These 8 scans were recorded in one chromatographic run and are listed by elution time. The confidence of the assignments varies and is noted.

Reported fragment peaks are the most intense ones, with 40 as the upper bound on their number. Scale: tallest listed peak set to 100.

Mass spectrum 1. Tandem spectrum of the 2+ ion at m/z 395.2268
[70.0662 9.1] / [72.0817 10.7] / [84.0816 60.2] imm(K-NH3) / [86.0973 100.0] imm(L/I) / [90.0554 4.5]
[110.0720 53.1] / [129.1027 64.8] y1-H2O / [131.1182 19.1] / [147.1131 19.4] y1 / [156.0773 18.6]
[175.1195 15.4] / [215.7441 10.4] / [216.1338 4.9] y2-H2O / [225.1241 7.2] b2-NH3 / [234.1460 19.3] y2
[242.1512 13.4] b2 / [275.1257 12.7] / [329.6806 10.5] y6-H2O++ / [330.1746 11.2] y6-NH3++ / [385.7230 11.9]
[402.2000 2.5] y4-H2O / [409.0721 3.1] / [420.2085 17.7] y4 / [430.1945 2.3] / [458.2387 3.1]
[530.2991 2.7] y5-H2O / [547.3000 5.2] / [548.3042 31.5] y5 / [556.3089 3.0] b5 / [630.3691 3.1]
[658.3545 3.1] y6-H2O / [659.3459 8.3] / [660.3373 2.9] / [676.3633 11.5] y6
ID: IQKGESK (very strong)

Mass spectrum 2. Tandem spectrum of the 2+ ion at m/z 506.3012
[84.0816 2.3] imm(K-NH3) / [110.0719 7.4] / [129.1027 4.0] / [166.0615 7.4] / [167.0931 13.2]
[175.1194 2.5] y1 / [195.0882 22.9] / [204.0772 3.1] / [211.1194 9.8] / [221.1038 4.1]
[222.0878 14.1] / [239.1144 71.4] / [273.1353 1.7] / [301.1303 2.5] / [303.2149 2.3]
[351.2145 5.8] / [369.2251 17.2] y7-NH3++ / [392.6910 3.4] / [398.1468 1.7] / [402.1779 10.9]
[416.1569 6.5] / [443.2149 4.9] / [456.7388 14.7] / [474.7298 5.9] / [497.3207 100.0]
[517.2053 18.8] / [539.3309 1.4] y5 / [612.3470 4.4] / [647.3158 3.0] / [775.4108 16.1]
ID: KESKPLPGR (strong)

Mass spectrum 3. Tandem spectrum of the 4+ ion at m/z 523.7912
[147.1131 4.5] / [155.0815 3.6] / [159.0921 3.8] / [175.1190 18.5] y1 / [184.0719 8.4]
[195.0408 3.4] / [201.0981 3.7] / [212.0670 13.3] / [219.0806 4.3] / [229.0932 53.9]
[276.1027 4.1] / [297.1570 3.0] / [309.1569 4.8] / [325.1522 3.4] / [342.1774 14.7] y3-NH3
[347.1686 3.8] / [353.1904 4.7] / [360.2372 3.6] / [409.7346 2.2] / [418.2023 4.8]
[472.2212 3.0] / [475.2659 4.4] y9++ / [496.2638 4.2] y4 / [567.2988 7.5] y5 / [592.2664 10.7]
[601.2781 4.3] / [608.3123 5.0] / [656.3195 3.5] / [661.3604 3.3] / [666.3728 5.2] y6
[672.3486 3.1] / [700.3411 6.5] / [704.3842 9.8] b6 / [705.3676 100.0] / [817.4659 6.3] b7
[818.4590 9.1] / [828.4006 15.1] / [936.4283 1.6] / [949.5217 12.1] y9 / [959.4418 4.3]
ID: EHRPALLPTQPSVVAHSPR (strong)

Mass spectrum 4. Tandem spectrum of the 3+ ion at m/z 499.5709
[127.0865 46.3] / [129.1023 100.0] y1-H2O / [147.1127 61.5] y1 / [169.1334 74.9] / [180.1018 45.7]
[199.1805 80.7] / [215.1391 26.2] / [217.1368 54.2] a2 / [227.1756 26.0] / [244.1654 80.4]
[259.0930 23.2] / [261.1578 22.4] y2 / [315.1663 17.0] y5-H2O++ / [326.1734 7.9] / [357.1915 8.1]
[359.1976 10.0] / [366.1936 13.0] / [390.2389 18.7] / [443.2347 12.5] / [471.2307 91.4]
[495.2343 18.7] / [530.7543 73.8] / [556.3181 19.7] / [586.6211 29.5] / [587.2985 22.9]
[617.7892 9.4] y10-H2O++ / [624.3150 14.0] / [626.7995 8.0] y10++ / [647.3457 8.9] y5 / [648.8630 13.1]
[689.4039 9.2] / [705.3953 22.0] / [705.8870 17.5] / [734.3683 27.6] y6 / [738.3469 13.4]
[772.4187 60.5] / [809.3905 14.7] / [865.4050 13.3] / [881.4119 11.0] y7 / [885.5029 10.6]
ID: LMEEIM[Oxidation]SEKENK (moderate); else LM[Oxidation]EEIMSEKENK (very weak)

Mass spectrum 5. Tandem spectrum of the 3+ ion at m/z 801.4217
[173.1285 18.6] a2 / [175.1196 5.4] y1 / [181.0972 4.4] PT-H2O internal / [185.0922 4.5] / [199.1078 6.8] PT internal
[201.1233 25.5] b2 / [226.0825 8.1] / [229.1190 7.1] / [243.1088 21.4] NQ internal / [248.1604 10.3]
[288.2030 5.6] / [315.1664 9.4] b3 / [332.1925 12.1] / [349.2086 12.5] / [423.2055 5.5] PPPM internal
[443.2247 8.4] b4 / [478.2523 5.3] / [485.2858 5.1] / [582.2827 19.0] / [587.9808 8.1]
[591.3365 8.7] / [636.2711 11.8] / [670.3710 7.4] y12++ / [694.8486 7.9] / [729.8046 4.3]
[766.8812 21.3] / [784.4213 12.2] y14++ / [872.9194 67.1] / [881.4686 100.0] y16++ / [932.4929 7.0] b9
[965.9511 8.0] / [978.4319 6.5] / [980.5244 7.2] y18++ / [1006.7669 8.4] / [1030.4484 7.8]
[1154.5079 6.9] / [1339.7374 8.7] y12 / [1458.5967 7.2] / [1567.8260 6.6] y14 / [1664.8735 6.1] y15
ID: SLNQPTPPPMPILSQSEAKNPR (strong)

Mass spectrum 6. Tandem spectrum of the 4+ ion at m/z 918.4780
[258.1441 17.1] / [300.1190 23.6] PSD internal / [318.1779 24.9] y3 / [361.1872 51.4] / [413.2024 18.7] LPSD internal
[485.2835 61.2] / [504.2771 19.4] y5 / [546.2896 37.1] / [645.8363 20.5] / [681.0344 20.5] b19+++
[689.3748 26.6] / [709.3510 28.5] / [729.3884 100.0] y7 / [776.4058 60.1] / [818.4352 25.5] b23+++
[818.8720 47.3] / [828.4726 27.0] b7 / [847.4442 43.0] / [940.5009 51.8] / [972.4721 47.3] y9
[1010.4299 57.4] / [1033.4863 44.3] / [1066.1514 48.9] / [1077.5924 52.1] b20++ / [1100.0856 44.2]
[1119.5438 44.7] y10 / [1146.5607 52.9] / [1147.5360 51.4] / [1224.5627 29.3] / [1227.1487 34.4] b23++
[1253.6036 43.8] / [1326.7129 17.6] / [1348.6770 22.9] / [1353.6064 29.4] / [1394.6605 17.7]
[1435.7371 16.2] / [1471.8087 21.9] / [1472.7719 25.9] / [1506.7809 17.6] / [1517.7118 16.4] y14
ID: IKDMLNIPSSASHSLHPVLLPSDVFDQPQSVGNK (strong)

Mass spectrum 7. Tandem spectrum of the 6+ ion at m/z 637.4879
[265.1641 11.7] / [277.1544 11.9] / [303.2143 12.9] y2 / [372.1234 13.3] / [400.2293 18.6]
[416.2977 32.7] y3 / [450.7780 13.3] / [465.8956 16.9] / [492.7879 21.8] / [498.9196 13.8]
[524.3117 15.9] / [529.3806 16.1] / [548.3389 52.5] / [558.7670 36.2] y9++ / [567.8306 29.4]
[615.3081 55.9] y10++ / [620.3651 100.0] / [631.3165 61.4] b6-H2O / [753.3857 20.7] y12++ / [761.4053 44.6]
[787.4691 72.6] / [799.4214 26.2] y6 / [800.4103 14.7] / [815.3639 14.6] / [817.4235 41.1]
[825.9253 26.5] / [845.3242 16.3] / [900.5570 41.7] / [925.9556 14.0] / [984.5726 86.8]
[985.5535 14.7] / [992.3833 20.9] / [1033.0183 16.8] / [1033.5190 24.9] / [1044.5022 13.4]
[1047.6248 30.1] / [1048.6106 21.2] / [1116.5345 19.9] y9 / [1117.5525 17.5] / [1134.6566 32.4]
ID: SYPSLTTKVEESGEHVILGTGELYLDCVMHDLRK (weak)

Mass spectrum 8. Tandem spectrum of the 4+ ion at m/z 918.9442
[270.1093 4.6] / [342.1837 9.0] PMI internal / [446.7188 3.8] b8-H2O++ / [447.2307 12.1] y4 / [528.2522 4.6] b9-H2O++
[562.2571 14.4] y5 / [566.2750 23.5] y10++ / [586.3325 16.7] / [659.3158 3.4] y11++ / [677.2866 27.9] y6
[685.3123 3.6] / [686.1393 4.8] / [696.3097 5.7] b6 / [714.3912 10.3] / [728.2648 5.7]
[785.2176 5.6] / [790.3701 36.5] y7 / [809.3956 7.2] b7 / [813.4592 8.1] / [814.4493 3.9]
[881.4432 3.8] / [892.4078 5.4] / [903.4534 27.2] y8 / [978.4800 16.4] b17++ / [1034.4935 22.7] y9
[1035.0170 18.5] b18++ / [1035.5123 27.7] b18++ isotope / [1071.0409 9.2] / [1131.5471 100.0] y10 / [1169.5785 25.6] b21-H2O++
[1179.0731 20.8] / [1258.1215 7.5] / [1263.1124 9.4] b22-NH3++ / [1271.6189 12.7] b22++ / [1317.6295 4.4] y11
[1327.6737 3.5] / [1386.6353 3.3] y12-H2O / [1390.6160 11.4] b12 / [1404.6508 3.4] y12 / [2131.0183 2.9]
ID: HAPDFQITYCVDPLRQAIAESWPMILDDSNAR (strong)

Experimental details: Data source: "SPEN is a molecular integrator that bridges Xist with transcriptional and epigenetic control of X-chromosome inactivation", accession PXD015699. Species sampled: Mus musculus. Sample details: material: nuclear extract; extract: GFP-trap immunoprecipitate. Proteolytic enzyme: trypsin. The peptide ions were fragmented by HCD; the mass spectrometer was Q Exactive HF-X.